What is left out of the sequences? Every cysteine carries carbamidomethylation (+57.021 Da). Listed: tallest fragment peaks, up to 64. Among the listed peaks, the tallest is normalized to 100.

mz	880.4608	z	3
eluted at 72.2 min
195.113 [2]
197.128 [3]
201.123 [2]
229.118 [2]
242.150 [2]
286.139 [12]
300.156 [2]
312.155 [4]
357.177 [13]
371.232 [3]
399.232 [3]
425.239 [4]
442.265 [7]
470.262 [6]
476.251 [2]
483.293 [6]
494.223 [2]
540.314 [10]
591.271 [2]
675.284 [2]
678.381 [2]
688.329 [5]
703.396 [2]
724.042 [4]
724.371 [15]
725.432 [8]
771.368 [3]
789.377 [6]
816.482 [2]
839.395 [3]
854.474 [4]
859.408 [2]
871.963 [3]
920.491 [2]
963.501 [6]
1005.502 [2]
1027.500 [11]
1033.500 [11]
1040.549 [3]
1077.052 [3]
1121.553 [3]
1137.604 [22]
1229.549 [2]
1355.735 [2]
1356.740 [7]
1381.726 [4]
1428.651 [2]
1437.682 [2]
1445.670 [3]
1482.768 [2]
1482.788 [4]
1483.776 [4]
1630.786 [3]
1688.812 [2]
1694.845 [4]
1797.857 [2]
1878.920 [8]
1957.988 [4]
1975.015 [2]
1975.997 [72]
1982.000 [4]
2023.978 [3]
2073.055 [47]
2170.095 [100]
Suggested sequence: GLDLAPPPPSPDTPFPWEGKGPPAAK - strong
Modifications: none
Monoisotopic mass: 2638.3431 Da
Error: +6.6 ppm
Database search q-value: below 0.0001
Taxon: Sordaria macrospora
Observed mass: 2638.361 Da
Order not shown by the fragments: G1-D3, L4-A5, P9-S10, P11-D12, P14-F15, G19-K20, P22-K26
Peak assignments:
2170.095  y21
1975.997  y19
2073.055  y20
1137.604  y11
286.139  b3
540.314  y6
1878.920  y18
725.432  y8
442.265  a5
470.262  b5
483.293  y5
854.474  y9
1694.845  y16
1381.726  y13
1957.988  y19-H2O
1483.776  y14 iso1
1040.549  y10
1077.052  y21-NH3++
229.118  LD internal
242.150  y5++
195.113  PP internal
494.223  PPSPD internal
1482.768  y14
201.123  y2-NH3
476.251  PPPPS internal
300.156  DLA internal

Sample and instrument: The sample derives from Sordaria macrospora. Recorded for this sample: strain: R19027 (wild type); genotype: wild type; genome: PRJNA391581; material: mycelium; time: 7 days; medium: BMM liquid medium; method: trypsin digestion, pH 8. The digestion used trypsin.